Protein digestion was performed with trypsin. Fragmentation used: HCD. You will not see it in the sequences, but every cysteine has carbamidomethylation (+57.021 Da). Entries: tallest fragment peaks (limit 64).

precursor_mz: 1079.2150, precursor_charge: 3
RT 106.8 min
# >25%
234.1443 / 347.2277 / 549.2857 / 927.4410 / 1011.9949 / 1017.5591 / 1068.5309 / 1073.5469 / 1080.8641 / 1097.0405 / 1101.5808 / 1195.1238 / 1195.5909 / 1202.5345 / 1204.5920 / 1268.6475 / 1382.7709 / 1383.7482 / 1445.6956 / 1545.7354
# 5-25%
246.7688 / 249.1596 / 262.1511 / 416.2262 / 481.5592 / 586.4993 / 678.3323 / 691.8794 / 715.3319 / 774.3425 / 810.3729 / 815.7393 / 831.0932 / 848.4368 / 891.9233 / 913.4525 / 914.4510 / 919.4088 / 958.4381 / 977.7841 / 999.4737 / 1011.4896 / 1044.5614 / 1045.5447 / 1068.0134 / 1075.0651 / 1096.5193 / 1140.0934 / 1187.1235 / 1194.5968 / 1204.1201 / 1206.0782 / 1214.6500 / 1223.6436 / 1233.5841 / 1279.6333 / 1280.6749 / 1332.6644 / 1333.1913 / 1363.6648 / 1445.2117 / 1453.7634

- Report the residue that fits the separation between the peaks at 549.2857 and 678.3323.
  The difference is 129.0466, which corresponds to glutamate (E), residue mass 129.0426.

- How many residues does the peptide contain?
  Peptide length = 31 residues.

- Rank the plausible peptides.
  LGSWQEKEEDARPNAAAPALGPVGLESDLSK, 99%

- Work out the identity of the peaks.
  1017.5591 -> y(21)++, 1202.5345 -> b(10), 1101.5808 -> y(11), 1382.7709 -> y(14), 927.4410 -> b(17)++, 1073.5469 -> precursor-NH3+++, 1011.9949 -> b(19)++ 13C, 234.1443 -> y(2), 549.2857 -> y(5), 347.2277 -> y(3), 1195.5909 -> y(24)-NH3++, 1195.1238 -> y(24)-H2O++, 1011.4896 -> b(19)++, 1044.5614 -> y(10), 848.4368 -> y(8), 691.8794 -> y(14)++, 891.9233 -> b(16)++, 1445.2117 -> b(28)++, 1214.6500 -> y(12), 1204.1201 -> y(24)++, 1075.0651 -> y(22)++, 715.3319 -> b(12)++, 1096.5193 -> b(21)++, 1332.6644 -> y(26)++, 1194.5968 -> b(23)++, 1279.6333 -> b(25)++, 1453.7634 -> y(15), 1068.0134 -> b(20)++, 678.3323 -> y(6)

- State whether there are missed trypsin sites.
  The missed-cleavage count is 1, with no cut after K7.

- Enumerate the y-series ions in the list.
  y2, y3, y5, y6, y8, y10, y11, y12, y14, y15, y21, y22, y24 and y26.

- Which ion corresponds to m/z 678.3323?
  It is y(6) at m/z 678.3323: the last 6 residues (ESDLSK), charge 1+.

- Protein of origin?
  Rho GTPase-activating protein 27 (ARHGAP27, Q6ZUM4), residues 636 to 666.